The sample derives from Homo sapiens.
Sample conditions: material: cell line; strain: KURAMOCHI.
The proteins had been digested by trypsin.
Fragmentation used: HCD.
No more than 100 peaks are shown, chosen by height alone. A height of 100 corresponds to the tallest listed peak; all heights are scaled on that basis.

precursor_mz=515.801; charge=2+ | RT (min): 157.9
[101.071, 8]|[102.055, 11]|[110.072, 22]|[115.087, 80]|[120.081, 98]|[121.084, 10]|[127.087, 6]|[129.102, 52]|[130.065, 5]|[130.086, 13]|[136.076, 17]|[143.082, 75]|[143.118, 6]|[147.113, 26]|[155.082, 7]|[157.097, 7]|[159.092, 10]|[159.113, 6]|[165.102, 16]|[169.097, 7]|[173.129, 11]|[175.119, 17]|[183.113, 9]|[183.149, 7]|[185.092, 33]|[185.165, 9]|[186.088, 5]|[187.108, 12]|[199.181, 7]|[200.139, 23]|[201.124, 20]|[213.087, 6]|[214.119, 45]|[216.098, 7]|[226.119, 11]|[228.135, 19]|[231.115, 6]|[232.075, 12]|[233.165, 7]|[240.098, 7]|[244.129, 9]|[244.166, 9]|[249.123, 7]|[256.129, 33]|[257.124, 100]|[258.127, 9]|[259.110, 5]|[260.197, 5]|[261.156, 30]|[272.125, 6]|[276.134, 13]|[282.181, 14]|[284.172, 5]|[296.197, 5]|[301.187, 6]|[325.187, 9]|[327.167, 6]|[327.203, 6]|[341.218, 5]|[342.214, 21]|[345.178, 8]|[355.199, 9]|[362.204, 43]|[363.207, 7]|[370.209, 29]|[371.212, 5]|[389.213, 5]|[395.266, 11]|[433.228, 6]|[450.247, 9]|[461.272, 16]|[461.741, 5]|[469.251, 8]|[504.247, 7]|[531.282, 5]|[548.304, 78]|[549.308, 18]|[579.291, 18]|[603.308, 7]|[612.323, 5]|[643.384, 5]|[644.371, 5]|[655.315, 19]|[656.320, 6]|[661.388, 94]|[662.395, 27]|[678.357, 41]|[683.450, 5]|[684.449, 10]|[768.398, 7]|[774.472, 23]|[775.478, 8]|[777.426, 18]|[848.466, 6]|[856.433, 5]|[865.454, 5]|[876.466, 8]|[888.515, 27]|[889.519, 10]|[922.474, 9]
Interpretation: (carb)-VNIISVTNK (0.99)
Calculated mass: 1029.5819 Da | Protein match: Eukaryotic translation initiation factor 2A (EIF2A, Q9BY44) | Location: 59-67
Matched peaks: a1 115.087, y1-H2O 129.102, y1-NH3 130.086, b1 143.082, y1 147.113, SV-CO internal 159.113, SV-H2O internal 169.097, IS-CO internal 173.129, IS-H2O internal 183.113, SV internal 187.108, NI-CO internal 200.139, IS internal 201.124, TN internal 216.098, NI internal 228.135, b2-NH3 240.098, y2-NH3 244.129, b2 257.124, b2 iso1 258.127, y2 261.156, NII internal 341.218, a3 342.214, y3-NH3 345.178, y3 362.204, y3 iso1 363.207, b3 370.209, b3 iso1 371.212, y4 461.272, y5-NH3 531.282, y5 548.304, y5 iso1 549.308, y6-H2O 643.384, y6 661.388, y6 iso1 662.395, y7 774.472, y7 iso1 775.478, y8 888.515, y8 iso1 889.519